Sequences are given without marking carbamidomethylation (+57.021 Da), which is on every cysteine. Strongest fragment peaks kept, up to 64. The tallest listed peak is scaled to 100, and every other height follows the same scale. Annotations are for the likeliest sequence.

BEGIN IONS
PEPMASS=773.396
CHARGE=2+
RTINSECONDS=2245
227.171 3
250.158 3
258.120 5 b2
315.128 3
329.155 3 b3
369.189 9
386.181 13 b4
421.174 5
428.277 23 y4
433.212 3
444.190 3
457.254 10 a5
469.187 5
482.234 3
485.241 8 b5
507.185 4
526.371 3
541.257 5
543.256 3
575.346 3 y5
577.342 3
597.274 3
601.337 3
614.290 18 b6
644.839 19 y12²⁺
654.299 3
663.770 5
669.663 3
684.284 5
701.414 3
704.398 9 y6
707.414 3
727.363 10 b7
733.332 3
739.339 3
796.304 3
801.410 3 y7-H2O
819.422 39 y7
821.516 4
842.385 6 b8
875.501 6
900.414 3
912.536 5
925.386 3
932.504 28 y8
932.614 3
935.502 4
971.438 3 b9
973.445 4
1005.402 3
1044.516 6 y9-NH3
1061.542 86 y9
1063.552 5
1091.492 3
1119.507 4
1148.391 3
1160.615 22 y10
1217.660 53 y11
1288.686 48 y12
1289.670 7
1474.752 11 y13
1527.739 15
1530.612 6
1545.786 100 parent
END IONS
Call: AWAGVEIDEFPALK
P(correct): 99%
Molecular formula: C73H108N16O21; Intensity explained: 76%; Backbone bonds with an ion: 10 of 13; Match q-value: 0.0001; Order not shown by the fragments: P11-K14

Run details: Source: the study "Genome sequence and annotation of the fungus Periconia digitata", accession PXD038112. Sampled organism(s): Periconia digitata. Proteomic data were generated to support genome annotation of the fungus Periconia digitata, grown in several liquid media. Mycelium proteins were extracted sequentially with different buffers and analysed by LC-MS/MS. Recorded for this sample: strain: Y3 (CNCM I-4278); material: mycelium. Digestion protease: trypsin. MS/MS acquired on timsTOF Pro.